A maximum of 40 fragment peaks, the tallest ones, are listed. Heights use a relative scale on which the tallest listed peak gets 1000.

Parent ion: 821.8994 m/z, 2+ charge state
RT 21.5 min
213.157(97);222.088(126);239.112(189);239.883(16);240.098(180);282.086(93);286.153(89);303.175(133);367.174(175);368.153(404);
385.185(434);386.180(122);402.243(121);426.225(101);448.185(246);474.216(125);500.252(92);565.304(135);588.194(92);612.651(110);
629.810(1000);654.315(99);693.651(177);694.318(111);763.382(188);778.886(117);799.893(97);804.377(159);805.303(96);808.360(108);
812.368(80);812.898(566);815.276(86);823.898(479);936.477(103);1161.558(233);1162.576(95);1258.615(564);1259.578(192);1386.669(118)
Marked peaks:
- y2 +QR, 303.18
- y3 +V, 402.24
- y4 +Y, 565.30
- y9, 1161.56
- y10 +P, 1258.62
- y10²⁺, 629.81
- y11 +Q, 1386.67
- b3 +QQQ, 385.19
- y2-NH3, 286.15
- b2-H2O, 239.11
- b2-NH3, 240.10
- b3-H2O, 367.17
- b3-NH3, 368.15
- parent-H2O²⁺, 812.90
ID: QQQPPQDQQYVQR
Match confidence: 0.99
Runners-up: none
Modifications: none
Calculated monoisotopic mass: 1641.7859 Da
Mass error: -1.0 ppm
Taxon: Arabidopsis thaliana
Observed mass: 1641.784 Da

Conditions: Organism(s): Arabidopsis thaliana. Enzyme: trypsin. Instrument = maXis.